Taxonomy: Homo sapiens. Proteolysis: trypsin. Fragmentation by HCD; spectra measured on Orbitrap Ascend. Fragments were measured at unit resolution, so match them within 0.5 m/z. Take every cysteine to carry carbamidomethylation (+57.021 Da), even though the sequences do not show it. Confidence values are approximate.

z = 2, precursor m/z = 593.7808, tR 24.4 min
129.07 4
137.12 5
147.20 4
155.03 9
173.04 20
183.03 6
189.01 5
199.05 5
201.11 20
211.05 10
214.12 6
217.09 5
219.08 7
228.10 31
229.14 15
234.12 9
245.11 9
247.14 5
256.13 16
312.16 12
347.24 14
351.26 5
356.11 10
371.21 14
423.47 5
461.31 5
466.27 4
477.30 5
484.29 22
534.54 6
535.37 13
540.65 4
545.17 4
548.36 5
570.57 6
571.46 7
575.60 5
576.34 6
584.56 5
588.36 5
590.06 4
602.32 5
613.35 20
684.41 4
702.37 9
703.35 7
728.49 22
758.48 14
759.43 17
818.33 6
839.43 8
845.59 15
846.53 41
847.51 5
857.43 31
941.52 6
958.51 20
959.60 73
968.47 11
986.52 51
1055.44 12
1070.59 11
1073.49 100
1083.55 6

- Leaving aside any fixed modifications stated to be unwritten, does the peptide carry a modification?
  Modified: yes (a heavy SILAC label on K10).

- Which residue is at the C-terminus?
  The residue is lysine (K).

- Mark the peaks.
  155.03 y1 +K[Label:13C(6)15N(2)]; 256.13 y2 +T; 371.21 y3 +D; 484.29 y4 +L; 613.35 y5 +E; 728.49 y6 +D; 857.43 y7 +E; 986.52 y8 +E; 1073.49 y9 +S; 201.11 b2 +IS; 137.12 y1-H2O; 466.27 y4-H2O; 839.43 y7-H2O; 968.47 y8-H2O; 1055.44 y9-H2O; 312.16 b3-H2O; 173.04 a2

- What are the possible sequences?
  ISEEDELDTK[Label:13C(6)15N(2)]
Probability correct: 99%

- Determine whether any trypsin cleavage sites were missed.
  None were missed.

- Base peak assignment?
  Ion y9 is the peak at m/z 1073.49: the last 9 residues (SEEDELDTK), charge 1+.

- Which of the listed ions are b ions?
  b2.

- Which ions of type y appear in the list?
  y1, y2, y3, y4, y5, y6, y7, y8 and y9.